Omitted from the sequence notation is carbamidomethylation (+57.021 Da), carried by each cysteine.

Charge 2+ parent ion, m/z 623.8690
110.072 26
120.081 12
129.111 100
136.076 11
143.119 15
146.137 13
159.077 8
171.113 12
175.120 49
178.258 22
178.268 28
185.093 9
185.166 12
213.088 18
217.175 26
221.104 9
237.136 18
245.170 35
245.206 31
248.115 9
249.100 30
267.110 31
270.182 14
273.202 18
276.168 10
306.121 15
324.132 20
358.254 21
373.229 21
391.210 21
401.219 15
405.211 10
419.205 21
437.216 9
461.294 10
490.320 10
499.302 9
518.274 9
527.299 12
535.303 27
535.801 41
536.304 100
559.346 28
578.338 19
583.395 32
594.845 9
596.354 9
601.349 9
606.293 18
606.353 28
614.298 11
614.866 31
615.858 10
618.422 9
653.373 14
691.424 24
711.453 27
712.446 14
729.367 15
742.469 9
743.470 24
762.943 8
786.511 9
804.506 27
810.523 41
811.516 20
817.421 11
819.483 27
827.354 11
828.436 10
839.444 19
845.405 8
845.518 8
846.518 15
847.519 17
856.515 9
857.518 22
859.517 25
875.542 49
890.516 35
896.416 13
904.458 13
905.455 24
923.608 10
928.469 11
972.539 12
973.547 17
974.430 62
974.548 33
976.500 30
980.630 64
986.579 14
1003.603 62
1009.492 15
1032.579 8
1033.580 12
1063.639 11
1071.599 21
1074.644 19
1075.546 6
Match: Q(+0.98)HGIVQPIVVR (confidence 0.99)
Modifications: deamidation on Q1; Chemical formula: C56H95N17O15; Calculated monoisotopic mass: 1245.7194 Da; Precursor mass error: +3.3 ppm; Share of listed intensity explained: 23%; Source protein: Chromosome partitioning protein B (parB, Q2K2S4); Species: Rhizobium etli; Neutral mass: 1245.723 Da; Residues whose order the peaks leave open: P7-V9
Marked peaks:
980.630: y_9
175.120: y_1
810.523: y_7
583.395: y_5
267.110: b_2
614.866: parent-H2O²⁺
249.100: b_2-H2O
559.346: y_10²⁺
711.453: y_6
110.072: imm. H
419.205: b_4-H2O
324.132: b_3
973.547: b_9
306.121: b_3-H2O
270.182: internal-GIV
923.608: y_8
518.274: b_5-H2O
437.216: b_4

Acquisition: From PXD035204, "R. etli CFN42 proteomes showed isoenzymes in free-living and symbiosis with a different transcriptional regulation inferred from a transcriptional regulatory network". The origin of the sample is Rhizobium etli CFN 42. Sample details: strain: CFN42; material: bacteroids from root nodules; setting: symbiosis with Phaseolus vulgaris; time: 18 days post-inoculation. Digestion was done with trypsin. Measured on LTQ (HCD).